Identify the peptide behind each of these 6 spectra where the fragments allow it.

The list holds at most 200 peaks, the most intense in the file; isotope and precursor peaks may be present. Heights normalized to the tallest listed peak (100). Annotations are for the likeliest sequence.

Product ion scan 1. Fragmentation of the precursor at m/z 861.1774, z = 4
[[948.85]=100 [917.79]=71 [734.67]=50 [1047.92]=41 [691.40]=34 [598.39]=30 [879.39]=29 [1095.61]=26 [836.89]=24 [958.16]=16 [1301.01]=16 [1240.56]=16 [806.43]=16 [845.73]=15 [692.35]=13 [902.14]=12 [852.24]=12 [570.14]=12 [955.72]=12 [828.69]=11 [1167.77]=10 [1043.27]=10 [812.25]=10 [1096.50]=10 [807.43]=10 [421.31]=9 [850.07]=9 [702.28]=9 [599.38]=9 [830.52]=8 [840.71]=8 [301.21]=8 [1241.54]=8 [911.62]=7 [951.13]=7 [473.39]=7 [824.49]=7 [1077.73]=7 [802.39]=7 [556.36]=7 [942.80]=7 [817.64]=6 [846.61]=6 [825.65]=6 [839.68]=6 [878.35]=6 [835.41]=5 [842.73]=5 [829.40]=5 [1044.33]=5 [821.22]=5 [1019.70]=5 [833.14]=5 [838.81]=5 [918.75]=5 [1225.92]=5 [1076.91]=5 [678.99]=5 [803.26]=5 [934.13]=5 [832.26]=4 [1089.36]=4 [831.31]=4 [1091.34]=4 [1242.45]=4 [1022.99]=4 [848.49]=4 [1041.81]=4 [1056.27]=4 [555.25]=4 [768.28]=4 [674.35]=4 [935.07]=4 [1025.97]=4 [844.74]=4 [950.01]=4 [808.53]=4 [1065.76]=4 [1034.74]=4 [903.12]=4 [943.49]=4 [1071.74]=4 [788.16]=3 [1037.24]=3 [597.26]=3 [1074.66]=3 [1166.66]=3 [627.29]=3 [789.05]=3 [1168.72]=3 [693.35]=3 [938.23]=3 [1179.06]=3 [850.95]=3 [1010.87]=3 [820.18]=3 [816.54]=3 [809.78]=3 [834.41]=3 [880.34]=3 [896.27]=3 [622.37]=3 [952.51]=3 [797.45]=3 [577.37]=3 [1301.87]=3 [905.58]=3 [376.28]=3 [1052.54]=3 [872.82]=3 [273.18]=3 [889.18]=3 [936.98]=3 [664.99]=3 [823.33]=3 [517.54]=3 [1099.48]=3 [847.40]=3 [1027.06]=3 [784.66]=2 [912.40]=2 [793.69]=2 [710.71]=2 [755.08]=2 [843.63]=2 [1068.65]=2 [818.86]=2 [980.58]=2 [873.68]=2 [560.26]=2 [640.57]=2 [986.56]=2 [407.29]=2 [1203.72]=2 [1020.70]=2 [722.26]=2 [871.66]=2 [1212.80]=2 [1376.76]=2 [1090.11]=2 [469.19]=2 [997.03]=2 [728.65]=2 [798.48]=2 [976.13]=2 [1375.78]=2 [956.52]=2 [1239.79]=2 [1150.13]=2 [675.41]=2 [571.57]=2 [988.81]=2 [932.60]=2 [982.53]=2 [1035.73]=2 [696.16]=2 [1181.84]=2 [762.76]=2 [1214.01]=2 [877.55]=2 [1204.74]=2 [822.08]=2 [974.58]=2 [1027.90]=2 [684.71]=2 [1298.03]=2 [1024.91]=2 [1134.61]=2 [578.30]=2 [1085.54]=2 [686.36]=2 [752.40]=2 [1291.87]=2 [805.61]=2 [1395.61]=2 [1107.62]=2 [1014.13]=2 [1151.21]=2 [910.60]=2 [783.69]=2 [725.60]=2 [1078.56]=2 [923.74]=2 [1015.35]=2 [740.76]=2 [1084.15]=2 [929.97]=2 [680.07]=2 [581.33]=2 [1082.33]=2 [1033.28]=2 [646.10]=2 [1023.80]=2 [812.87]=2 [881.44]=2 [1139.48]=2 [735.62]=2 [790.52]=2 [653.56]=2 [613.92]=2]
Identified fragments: y5 at 577.37, y6 +N at 691.40, y7 +D at 806.43, y9 +MD at 1052.54, y11 +TS at 1240.56, y19 2+ at 1043.27, y24 2+ at 1301.01, y26 3+ +SR at 948.85, y29 3+ +PAE at 1047.92, b1 +(tmt)-A at 301.21, b4 +PAE at 598.39, b6 2+ +SR at 421.31, b19 3+ at 734.67, b23 3+ at 879.39, b24 3+ +D at 917.79, b25 3+ +N at 955.72, b4 M+1 at 599.38, y6 M+1 at 692.35, y7 M+1 at 807.43, y11 M+1 at 1241.54
Suggested sequence: (tmt)-APAESRPFGTLPPRPPGQDTSMDDNPFGTR with an M+1 precursor, 0.98

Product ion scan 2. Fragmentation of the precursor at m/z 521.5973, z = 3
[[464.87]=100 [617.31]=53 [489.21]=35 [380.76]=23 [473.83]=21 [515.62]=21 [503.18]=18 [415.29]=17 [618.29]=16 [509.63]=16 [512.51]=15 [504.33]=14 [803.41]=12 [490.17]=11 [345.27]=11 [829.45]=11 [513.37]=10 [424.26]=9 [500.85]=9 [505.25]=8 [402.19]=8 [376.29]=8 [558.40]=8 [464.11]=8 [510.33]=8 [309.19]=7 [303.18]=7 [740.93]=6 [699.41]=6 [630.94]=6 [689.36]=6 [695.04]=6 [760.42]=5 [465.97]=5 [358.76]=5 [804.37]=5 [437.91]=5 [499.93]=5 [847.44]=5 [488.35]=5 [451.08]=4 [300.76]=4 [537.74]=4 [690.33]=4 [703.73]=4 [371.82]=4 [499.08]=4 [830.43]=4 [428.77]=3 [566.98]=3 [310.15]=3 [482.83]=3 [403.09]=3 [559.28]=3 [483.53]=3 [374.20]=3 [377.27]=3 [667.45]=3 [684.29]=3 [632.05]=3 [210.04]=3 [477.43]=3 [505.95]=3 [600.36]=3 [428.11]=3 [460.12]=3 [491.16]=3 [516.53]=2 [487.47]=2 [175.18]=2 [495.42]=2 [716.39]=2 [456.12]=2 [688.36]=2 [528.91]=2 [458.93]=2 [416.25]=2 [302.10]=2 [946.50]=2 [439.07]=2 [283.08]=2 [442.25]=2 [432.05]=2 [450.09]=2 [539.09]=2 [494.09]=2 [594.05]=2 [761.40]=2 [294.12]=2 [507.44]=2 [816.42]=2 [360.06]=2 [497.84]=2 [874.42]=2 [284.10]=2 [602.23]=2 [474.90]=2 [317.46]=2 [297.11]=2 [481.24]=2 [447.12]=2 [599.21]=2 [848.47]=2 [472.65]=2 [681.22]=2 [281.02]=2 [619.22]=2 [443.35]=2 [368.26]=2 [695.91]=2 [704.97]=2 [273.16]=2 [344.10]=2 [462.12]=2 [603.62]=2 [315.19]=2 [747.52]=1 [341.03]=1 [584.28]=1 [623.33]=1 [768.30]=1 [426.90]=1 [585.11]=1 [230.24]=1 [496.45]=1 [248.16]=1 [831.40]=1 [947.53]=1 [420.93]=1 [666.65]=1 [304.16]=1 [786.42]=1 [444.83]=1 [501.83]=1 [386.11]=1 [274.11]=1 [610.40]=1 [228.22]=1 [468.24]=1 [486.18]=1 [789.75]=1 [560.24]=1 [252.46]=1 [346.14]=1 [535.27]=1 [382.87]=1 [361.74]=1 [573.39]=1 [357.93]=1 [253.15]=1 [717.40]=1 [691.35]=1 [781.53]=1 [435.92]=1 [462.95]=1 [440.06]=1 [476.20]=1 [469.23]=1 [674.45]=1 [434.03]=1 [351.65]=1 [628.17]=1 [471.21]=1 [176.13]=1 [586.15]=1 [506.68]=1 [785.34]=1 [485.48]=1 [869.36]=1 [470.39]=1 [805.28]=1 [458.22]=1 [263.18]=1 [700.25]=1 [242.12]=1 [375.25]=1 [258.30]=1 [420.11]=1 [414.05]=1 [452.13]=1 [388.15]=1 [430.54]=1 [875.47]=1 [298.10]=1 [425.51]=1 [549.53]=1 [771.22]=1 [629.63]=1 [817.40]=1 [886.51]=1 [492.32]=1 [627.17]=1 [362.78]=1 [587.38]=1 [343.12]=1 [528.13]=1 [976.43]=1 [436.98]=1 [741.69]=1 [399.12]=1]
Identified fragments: y1 +R at 175.18, y2 +Q at 303.18, y3 +A at 374.20, y4 +N(deam) at 489.21, y5 +Q at 617.31, y6 +V at 716.39, y7 +S at 803.41, y9 2+ +MA at 503.18, b4 at 689.36, b4 2+ at 345.27, b5 +A at 760.42, b5 2+ at 380.76, b6 +S at 847.44, b6 2+ at 424.26, b7 +V at 946.50, b7 2+ at 473.83, b6-H2O at 829.45, b6-H2O 2+ at 415.29, b7-H2O 2+ at 464.87, y7 2+ or a2 at 402.19, parent-H2O 3+ at 515.62, y3 M+1 at 375.25, y4 M+1 at 490.17, y5 M+1 at 618.29, y6 M+1 at 717.40, b5 M+1 at 761.40, y7 M+1 at 804.37, b6-H2O M+1 at 830.43, b6 M+1 at 848.47, b7 M+1 at 947.53
Suggested sequence: (tmt)-AEQMASVQN(deam)AQR, 0.95

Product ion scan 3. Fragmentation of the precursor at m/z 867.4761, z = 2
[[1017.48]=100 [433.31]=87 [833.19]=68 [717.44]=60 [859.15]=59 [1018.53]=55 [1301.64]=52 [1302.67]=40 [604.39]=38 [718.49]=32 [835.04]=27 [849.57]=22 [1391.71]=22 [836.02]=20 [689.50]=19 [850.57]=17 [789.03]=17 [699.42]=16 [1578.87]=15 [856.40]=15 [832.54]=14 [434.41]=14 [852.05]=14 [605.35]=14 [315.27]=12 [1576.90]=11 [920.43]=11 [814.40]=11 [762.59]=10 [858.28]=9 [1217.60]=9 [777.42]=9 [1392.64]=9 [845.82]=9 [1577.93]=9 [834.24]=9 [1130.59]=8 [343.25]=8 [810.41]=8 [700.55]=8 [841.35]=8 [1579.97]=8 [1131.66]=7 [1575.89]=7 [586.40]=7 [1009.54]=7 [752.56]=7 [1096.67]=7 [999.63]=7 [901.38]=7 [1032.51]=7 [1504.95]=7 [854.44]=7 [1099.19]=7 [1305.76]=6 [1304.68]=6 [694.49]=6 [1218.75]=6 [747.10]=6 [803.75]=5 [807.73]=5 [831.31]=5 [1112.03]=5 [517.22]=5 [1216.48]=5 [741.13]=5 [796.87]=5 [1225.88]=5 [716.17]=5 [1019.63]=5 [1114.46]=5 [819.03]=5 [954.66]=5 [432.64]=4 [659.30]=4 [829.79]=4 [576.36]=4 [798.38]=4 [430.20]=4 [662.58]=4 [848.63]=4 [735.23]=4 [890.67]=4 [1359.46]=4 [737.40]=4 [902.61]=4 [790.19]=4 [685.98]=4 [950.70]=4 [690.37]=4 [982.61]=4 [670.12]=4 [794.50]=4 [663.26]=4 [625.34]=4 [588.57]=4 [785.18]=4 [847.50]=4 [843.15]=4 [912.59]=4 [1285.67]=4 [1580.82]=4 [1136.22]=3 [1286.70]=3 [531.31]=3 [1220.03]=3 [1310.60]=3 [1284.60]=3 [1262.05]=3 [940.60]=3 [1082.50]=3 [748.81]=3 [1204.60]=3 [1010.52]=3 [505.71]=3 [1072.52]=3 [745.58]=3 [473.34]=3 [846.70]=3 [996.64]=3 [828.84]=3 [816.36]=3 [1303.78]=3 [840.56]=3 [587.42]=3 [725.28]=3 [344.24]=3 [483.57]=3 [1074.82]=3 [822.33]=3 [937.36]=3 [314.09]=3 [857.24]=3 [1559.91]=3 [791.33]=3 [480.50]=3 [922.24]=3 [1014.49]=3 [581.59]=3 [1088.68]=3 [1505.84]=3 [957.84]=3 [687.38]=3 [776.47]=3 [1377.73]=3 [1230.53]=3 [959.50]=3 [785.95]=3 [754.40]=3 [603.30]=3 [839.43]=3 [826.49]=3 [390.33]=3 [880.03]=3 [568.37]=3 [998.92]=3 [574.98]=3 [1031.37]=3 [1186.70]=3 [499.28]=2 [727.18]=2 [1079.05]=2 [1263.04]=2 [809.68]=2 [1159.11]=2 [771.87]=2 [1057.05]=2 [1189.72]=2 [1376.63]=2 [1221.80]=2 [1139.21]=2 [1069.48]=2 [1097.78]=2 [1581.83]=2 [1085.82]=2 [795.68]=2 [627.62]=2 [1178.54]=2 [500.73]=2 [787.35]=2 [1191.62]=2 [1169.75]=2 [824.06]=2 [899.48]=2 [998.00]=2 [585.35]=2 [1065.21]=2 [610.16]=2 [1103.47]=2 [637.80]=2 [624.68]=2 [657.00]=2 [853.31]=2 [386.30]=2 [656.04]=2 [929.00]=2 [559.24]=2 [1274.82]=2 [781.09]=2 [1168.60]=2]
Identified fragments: y2 +GK(tmt) at 433.31, y5 +NNN(deam) at 776.47, y7 +SG at 920.43, y8 +P at 1017.48, y9 +L at 1130.59, y10 +S at 1217.60, y11 +S at 1304.68, y12 +S at 1391.71, b1 +(tmt)-I at 343.25, b2 +S at 430.20, b4 +SS at 604.39, b5 +L at 717.44, b6 +P at 814.40, b9 +SGN at 1072.52, b10 +N at 1186.70, b11 +N(deam) at 1301.64, y3-NH3 at 531.31, b3-H2O at 499.28, b4-H2O at 586.40, b5-H2O at 699.42, b10-H2O at 1168.60, b11-NH3 at 1284.60, a1 at 315.27, a4 at 576.36, a5 at 689.50, parent-H2O 2+ at 858.28, y2 M+1 at 434.41, b4-H2O M+1 at 587.42, b4 M+1 at 605.35, b5-H2O M+1 at 700.55, b5 M+1 at 718.49, y8 M+1 at 1018.53, y9 M+1 at 1131.66, y10 M+1 at 1218.75, b11 M+1 at 1302.67, y11 M+1 at 1305.76, y12 M+1 at 1392.64
Suggested sequence: (tmt)-ISSSLPSGNNN(deam)GK(tmt), 0.98

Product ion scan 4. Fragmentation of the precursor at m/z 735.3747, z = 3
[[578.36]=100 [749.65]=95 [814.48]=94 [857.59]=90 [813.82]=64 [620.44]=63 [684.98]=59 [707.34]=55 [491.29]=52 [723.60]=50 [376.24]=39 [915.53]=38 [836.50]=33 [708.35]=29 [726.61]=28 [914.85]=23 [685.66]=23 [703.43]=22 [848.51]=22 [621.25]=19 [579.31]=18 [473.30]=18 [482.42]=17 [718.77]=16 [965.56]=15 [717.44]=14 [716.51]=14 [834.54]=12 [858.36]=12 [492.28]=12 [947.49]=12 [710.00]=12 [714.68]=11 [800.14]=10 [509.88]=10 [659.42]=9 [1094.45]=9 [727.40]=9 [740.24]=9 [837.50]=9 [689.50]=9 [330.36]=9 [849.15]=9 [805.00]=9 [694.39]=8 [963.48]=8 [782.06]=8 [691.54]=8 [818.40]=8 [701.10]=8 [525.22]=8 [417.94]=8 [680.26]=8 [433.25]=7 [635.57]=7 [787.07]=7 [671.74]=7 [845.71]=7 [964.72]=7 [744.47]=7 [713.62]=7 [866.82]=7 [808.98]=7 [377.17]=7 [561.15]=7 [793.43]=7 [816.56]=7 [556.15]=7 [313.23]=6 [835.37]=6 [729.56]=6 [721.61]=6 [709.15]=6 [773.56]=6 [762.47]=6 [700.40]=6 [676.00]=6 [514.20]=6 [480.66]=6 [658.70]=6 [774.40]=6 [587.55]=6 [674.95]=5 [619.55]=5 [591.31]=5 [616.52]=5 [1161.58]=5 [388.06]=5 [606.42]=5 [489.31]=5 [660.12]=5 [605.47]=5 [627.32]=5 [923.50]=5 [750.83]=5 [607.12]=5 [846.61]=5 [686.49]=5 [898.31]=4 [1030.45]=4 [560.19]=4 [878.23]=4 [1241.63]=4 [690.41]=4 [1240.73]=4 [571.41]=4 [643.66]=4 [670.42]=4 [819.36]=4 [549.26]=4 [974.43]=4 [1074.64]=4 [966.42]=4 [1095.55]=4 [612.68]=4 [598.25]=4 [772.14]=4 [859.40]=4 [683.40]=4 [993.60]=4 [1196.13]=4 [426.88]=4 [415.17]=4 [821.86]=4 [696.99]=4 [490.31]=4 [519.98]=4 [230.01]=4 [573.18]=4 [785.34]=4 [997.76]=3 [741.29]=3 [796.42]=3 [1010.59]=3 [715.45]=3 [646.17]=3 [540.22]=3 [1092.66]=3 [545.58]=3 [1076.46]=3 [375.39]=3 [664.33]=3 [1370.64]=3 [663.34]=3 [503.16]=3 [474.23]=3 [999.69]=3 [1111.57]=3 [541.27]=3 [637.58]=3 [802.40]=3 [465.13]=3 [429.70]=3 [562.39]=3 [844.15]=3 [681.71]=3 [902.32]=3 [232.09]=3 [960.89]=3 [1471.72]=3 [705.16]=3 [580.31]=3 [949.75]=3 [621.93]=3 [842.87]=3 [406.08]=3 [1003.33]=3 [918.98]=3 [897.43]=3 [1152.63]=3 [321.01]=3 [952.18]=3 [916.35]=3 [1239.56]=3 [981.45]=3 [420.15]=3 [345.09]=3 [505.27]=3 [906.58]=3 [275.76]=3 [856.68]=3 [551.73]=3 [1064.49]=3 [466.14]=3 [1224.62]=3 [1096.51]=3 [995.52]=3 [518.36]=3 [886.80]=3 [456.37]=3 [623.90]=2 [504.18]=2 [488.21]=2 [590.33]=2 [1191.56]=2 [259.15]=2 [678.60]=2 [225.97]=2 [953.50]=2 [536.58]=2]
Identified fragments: y1 +K(tmt) at 376.24, y2 +D at 491.29, y3 +S at 578.36, y4 +E at 707.34, y5 +E at 836.50, y6 +E at 965.56, y7 +E at 1094.45, y8 +F at 1241.63, y9 +E at 1370.64, y9 2+ at 685.66, b2 +(tmt)-H(cam)T at 525.22, b5 +PLV at 834.54, b6 +E at 963.48, b6 2+ at 482.42, b8 2+ +FE at 620.44, b9 2+ +E at 684.98, b10 2+ +E at 749.65, b11 2+ +E at 813.82, b12 2+ +S at 857.59, b13 2+ +D at 914.85, y2-H2O at 473.30, y6-H2O at 947.49, b4-H2O at 717.44, b11-H2O 2+ at 805.00, b12-H2O 2+ at 848.51, y1 M+1 at 377.17, y2-H2O M+1 at 474.23, y2 M+1 at 492.28, y3 M+1 at 579.31, y4 M+1 at 708.35, b5 M+1 at 835.37, y5 M+1 at 837.50, y6 M+1 at 966.42, y7 M+1 at 1095.55
Suggested sequence: (tmt)-H(cam)TPLVEFEEEESDK(tmt), 0.70

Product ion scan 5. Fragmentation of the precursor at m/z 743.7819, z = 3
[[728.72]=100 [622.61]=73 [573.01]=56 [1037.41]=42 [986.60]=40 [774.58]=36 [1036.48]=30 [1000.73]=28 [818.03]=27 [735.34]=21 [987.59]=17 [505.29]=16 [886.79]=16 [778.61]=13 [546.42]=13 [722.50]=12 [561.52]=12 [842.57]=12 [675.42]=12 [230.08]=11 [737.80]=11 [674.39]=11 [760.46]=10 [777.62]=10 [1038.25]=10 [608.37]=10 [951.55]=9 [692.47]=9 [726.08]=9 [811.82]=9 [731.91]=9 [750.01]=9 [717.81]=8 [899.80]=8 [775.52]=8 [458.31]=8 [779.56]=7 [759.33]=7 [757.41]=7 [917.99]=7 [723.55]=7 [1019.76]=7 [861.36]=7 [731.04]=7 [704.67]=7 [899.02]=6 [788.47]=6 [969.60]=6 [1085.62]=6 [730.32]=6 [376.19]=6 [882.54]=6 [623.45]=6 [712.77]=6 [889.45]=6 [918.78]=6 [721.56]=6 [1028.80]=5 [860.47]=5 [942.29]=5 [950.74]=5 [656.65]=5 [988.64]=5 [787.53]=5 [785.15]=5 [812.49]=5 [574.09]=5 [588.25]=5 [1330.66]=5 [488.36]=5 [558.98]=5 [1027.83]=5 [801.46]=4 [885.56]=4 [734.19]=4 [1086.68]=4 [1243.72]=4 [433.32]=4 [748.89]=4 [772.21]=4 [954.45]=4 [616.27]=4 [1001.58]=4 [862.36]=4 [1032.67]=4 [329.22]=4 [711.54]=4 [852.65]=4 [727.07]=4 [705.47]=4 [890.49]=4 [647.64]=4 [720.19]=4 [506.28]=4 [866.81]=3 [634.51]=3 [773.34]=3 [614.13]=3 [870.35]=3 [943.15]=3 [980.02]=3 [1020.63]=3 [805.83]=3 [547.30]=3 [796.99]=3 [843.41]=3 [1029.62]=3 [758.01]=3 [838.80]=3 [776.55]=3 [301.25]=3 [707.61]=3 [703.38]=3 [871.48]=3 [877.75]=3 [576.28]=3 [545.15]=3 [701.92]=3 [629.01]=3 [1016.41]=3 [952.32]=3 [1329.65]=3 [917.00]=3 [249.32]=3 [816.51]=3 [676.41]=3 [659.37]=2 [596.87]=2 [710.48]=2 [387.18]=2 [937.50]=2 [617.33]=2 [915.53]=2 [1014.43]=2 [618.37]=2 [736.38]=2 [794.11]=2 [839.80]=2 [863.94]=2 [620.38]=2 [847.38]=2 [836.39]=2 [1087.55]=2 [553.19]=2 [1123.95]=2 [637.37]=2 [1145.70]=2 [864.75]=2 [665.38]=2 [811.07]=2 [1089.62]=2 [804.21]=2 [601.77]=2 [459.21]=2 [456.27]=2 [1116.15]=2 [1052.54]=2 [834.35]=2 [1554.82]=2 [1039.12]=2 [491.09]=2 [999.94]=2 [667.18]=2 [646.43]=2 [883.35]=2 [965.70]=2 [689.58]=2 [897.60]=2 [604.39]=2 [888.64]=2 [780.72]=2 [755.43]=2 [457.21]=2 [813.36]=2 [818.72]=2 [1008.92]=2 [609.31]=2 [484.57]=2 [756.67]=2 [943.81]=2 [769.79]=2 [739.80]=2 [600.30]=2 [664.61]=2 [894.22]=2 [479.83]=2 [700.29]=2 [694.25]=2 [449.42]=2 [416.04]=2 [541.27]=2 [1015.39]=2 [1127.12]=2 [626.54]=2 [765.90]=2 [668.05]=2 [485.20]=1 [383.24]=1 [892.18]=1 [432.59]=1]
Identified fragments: y3 +E(cam)LK(tmt) at 675.42, y4 +V at 774.58, y5 +D at 889.45, y6 +P at 986.60, y7 +V at 1085.62, y11 2+ at 886.79, b1 +(tmt)-V at 329.22, b2 +E at 458.31, b4 +SE at 674.39, b5 +I at 787.53, b6 2+ +K(tmt) at 573.01, b7 +V at 1243.72, b7 2+ at 622.61, b9 2+ +PD at 728.72, parent-H2O 3+ at 737.80, b2 M+1 at 459.21, y3 M+1 at 676.41, y4 M+1 at 775.52, y5 M+1 at 890.49, y6 M+1 at 987.59, y7 M+1 at 1086.68
Suggested sequence: (tmt)-VESEIK(tmt)VPDVE(cam)LK(tmt), 0.35

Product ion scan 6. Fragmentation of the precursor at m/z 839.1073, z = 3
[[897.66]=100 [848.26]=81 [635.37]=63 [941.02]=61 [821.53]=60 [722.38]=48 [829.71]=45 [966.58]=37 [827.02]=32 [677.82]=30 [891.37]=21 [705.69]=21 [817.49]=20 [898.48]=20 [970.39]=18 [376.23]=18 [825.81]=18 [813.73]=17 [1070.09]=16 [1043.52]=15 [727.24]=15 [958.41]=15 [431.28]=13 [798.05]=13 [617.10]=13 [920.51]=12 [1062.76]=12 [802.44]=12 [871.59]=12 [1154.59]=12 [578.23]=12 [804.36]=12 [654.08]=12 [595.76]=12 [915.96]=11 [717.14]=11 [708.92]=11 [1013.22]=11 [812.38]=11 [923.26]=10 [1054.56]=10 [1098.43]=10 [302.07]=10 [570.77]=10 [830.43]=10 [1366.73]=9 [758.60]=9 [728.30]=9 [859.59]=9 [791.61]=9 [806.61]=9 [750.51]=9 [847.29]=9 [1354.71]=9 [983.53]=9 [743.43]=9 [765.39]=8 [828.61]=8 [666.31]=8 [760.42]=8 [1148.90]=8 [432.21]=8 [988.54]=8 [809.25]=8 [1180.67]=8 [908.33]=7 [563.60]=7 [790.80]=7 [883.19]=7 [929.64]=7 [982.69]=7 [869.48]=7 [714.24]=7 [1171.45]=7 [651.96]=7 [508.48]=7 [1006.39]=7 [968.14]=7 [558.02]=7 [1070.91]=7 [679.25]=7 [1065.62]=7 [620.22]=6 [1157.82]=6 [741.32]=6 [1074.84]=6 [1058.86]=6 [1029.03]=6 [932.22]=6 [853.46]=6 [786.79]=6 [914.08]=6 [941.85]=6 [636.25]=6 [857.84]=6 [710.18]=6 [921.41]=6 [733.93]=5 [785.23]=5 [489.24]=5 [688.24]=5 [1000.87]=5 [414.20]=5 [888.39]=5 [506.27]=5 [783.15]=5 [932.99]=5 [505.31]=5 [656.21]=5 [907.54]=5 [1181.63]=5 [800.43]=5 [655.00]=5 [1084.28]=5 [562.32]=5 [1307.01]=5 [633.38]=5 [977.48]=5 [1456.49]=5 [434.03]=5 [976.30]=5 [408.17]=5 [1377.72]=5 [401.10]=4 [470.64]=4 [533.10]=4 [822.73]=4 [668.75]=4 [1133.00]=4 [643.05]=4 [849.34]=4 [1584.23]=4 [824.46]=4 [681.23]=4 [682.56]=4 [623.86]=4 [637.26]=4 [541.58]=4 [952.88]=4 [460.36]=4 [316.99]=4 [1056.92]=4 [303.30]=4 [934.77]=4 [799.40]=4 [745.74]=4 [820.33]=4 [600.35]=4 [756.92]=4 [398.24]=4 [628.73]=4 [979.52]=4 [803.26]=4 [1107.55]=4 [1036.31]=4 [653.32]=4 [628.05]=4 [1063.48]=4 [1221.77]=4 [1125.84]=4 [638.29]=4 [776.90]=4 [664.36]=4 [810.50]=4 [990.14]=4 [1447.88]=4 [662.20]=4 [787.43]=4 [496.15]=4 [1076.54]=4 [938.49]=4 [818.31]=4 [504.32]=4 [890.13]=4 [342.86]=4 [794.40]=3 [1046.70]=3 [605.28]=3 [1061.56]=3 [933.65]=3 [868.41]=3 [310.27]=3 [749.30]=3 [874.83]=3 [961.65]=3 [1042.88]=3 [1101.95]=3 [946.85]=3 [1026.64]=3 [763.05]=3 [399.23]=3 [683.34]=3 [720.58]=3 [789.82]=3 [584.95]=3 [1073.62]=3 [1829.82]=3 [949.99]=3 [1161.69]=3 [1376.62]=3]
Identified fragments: y4 at 431.28, y5 +F at 578.23, y6 +G at 635.37, y7 +S at 722.38, y8 +V at 821.53, y11 +VQI at 1161.69, b3 +(tmt)-SAT at 489.24, b10 at 1354.71, b10 2+ at 677.82, b12 2+ +VQ at 791.61, b13 2+ +I at 848.26, b14 2+ +V at 897.66, b15 2+ +S at 941.02, b17 2+ +GF at 1043.52, y8-NH3 at 804.36, b6-H2O at 830.43, y6 M+1 at 636.25
Suggested sequence: (tmt)-SATLM(ox)VYEDVVQIVSGFQGAR, 0.90

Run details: Sample organism: Homo sapiens. Digest: trypsin. Recorded with CID fragmentation (instrument: Orbitrap Fusion). Expect fragment mass errors of up to 0.5 m/z.